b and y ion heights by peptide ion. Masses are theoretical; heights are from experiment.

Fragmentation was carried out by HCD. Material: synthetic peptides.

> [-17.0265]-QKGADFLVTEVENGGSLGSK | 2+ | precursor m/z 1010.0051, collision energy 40
147.11(36) [y1]
234.14(35) [y2]
240.13(77) [b2]
291.17(76) [y3]
297.16(32) [b3]
368.19(64) [b4]
404.25(56) [y4]
483.22(100) [b5]
491.28(35) [y5]
548.30(30) [y6]
605.33(64) [y7]
630.29(31) [b6]
719.37(50) [y8]
743.37(10) [b7]
848.41(29) [y9]
947.48(21) [y10]
1076.52(14) [y11]
1177.57(34) [y12]
1276.64(18) [y13]
1389.72(7) [y14]

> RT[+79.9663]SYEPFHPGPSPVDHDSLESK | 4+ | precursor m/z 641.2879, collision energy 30
147.11(13) [y1]
234.14(45) [y2]
338.12(8) [b2]
408.20(17) [y7 2+]
465.71(6) [y8 2+]
488.90(20) [y14 3+]
534.59(7) [y15 3+]
549.72(27) [b8 2+]
563.30(20) [y5]
563.77(11) [y10 2+]
615.96(10) [y17 3+]
628.94(4) [b16 3+]
655.81(13) [y12 2+]
667.28(9) [b17 3+]
678.33(17) [y6]
684.33(19) [y13 2+]
696.29(10) [b18 3+]
717.26(22) [b5]
718.80(16) [b12 2+]
732.85(100) [y14 2+]
733.99(6) [b19 3+]
777.00(21) [b20 3+]
801.38(4) [y15 2+]
815.39(14) [y7]
816.86(6) [b14 2+]
874.38(14) [b15 2+]
930.42(15) [y8]
961.38(41) [b7]
1029.48(4) [y9]
1069.49(15) [y19 2+]
1098.44(11) [b8]
1126.54(6) [y10]

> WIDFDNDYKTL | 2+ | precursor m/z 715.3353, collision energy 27
132.10(4) [y1]
233.15(22) [y2]
300.17(26) [b2]
361.24(16) [y3]
415.20(12) [b3]
508.24(1) [y8 2+]
524.31(13) [y4]
562.27(1) [b4]
622.30(2) [y10 2+]
639.33(4) [y5]
649.79(2) [b10 2+]
677.29(3) [b5]
753.38(11) [y6]
868.40(12) [y7]
906.36(6) [b7]
1015.47(20) [y8]
1069.43(4) [b8]
1130.50(100) [y9]
1197.52(3) [b9]
1243.58(18) [y10]
1298.57(2) [b10]

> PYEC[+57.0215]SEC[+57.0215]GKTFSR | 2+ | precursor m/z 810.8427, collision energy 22
175.12(9) [y1]
261.12(28) [b2]
262.15(10) [y2]
390.17(42) [b3]
409.22(13) [y3]
510.27(43) [y4]
550.20(27) [b4]
616.26(22) [y10 2+]
680.78(100) [y11 2+]
695.38(22) [y6]
762.32(68) [y12 2+]
766.27(14) [b6]
855.41(37) [y7]
926.30(11) [b7]
984.46(18) [y8]
1071.49(28) [y9]
1111.42(22) [b9]
1212.47(14) [b10]
1231.52(43) [y10]
1360.56(33) [y11]
1446.57(8) [b12]

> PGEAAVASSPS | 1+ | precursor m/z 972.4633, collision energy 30
203.10(31) [y2]
284.12(60) [b3]
290.13(14) [y3]
355.16(68) [b4]
426.20(100) [b5]
525.27(73) [b6]
596.30(42) [b7]
683.34(28) [b8]
770.37(40) [b9]
867.42(21) [b10]
875.41(7) [y10]

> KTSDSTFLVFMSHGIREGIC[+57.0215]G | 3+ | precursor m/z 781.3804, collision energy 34
230.15(18) [b2]
236.07(47) [y2]
432.21(16) [b4]
490.26(8) [b9 2+]
499.75(29) [y9 2+]
543.26(14) [y10 2+]
608.78(6) [y11 2+]
620.29(6) [b6]
682.32(22) [y12 2+]
691.32(24) [y6]
731.85(8) [y13 2+]
767.36(31) [b7]
788.39(14) [y14 2+]
804.40(14) [y7]
826.41(6) [b15 2+]
861.42(100) [y8]
861.93(6) [y15 2+]
880.44(39) [b8]
912.45(8) [y16 2+]
979.51(24) [b9]
998.48(55) [y9]
1057.00(12) [y19 2+]
1085.52(57) [y10]
1107.52(12) [y20 2+]
1126.58(10) [b10]
1216.56(43) [y11]
1363.62(43) [y12]
1462.69(8) [y13]

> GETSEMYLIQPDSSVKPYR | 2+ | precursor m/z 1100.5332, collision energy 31
175.12(7) [y1]
187.07(7) [b2]
288.12(8) [b3]
338.18(2) [y2]
375.15(3) [b4]
435.24(46) [y3]
504.19(9) [b5]
524.77(2) [y9 2+]
563.33(12) [y4]
635.23(10) [b6]
645.35(1) [y11 2+]
662.40(3) [y5]
701.89(1) [y12 2+]
749.43(4) [y6]
783.42(2) [y13 2+]
798.30(14) [b7]
836.46(31) [y7]
848.94(2) [y14 2+]
911.38(15) [b8]
951.49(5) [y8]
1024.47(6) [b9]
1048.54(100) [y9]
1152.52(2) [b10]
1176.60(59) [y10]
1289.68(42) [y11]
1402.77(25) [y12]
1565.83(11) [y13]
1696.87(3) [y14]

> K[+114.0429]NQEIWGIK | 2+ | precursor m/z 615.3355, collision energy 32
147.11(100) [y1]
260.20(16) [y2]
317.22(71) [y3]
357.19(27) [b2]
485.25(10) [b3]
503.30(90) [y4]
614.29(18) [b4]
616.38(41) [y5]
727.37(23) [b5]
745.42(60) [y6]
873.48(98) [y7]
987.53(97) [y8]
1083.56(27) [b8]

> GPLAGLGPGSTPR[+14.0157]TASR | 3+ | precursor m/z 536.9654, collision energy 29
155.08(19) [b2]
175.12(1) [y1]
268.17(14) [b3]
339.20(7) [b4]
351.21(1) [y6 2+]
396.22(3) [b5]
509.31(4) [b6]
522.28(24) [y10 2+]
550.79(65) [y11 2+]
566.33(1) [b7]
607.34(22) [y12 2+]
635.85(100) [y13 2+]
671.37(77) [y14 2+]
727.91(23) [y15 2+]

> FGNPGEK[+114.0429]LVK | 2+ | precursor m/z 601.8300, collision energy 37
147.11(33) [y1]
205.10(46) [b2]
246.18(13) [y2]
319.14(20) [b3]
359.27(9) [y3]
442.76(63) [y7 2+]
601.40(21) [y4]
730.45(11) [y5]
787.47(32) [y6]
844.39(2) [b7]
884.52(100) [y7]
998.56(4) [y8]
1055.58(9) [y9]

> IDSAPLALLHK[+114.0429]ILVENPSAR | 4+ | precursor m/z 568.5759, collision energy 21
215.62(5) [y4 2+]
229.12(49) [b2]
316.15(6) [b3]
387.19(6) [b4]
430.24(24) [y4]
533.66(4) [b14 3+]
544.28(14) [y5]
576.67(6) [b15 3+]
614.69(9) [b16 3+]
629.04(100) [y16 3+]
652.72(10) [y17 3+]
673.33(23) [y6]
676.05(10) [b18 3+]
681.73(88) [y18 3+]
689.38(6) [y11 2+]
693.91(7) [b12 2+]
720.07(69) [y19 3+]
750.45(8) [b13 2+]
772.39(20) [y7]
802.47(4) [y13 2+]
837.99(5) [y14 2+]
885.48(14) [y8]
894.53(3) [b9]
943.05(17) [y16 2+]

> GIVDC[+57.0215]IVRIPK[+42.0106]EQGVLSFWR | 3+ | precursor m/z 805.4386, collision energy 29
171.11(35) [b2]
175.12(7) [y1]
270.18(12) [b3]
354.70(1) [y5 2+]
361.20(4) [y2]
385.21(5) [b4]
457.25(6) [b8 2+]
508.27(6) [y3]
545.24(4) [b5]
562.32(2) [b10 2+]
595.30(22) [y4]
646.34(2) [y10 2+]
658.32(6) [b6]
694.87(43) [y11 2+]
708.38(34) [y5]
711.89(1) [b12 2+]
751.41(9) [y12 2+]
757.39(8) [b7]
804.43(7) [b14 2+]
807.45(9) [y6]
829.46(49) [y13 2+]
853.97(3) [b15 2+]
864.47(38) [y7]
879.00(62) [y14 2+]
913.49(25) [b8]
935.54(28) [y15 2+]
992.53(21) [y8]
1015.55(49) [y16 2+]
1026.58(31) [b9]
1027.56(15) [b18 2+]
1073.07(100) [y17 2+]
1121.57(18) [y9]
1122.60(46) [y18 2+]
1291.68(6) [y10]
1293.73(4) [b11]
1388.73(16) [y11]
1422.78(3) [b12]

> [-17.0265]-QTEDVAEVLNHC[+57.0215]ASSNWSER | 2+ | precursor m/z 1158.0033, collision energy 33
175.12(20) [y1]
213.09(6) [b2]
304.16(4) [y2]
342.13(9) [b3]
391.19(13) [y3]
457.16(100) [b4]
556.22(91) [b5]
577.27(9) [y4]
617.26(12) [y10 2+]
627.26(58) [b6]
674.28(10) [y11 2+]
691.32(8) [y5]
730.82(8) [y12 2+]
756.30(25) [b7]
778.35(13) [y6]
780.35(11) [y13 2+]
844.88(8) [y14 2+]
855.37(9) [b8]
865.38(24) [y7]
880.39(15) [y15 2+]
929.93(12) [y16 2+]
936.42(29) [y8]
987.44(3) [y17 2+]
1096.45(56) [y9]
1219.56(4) [b11]
1233.51(44) [y10]
1347.55(49) [y11]
1379.59(3) [b12]
1450.63(3) [b13]
1460.63(42) [y12]
1537.66(2) [b14]
1559.70(16) [y13]
1688.74(11) [y14]
1738.73(2) [b16]
1759.78(11) [y15]